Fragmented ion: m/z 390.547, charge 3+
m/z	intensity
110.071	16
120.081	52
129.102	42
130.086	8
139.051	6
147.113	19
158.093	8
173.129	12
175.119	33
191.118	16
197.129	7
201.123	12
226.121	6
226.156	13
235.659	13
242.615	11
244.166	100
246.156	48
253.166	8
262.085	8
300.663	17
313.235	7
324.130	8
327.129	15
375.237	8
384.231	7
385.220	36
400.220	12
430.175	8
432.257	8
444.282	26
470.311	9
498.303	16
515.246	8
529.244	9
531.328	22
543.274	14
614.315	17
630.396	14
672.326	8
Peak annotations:
- 175.119: y1
- 158.093: y1-NH3
Candidate: LQGEAPQSALR
ID confidence: 60%
Runners-up: ERNPNIDALK 10%
Observed mass: 1168.619 Da

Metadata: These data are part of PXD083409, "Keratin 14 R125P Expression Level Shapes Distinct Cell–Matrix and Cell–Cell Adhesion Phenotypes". The analysed material came from Homo sapiens. The sample: material: integrin adhesion complexes from keratinocytes; time: 72 h culture; extract: DTBP-crosslinked integrin adhesion complex isolation, in-gel trypsin digestion. Cleavage enzyme: trypsin. Instrument | Q Exactive HF.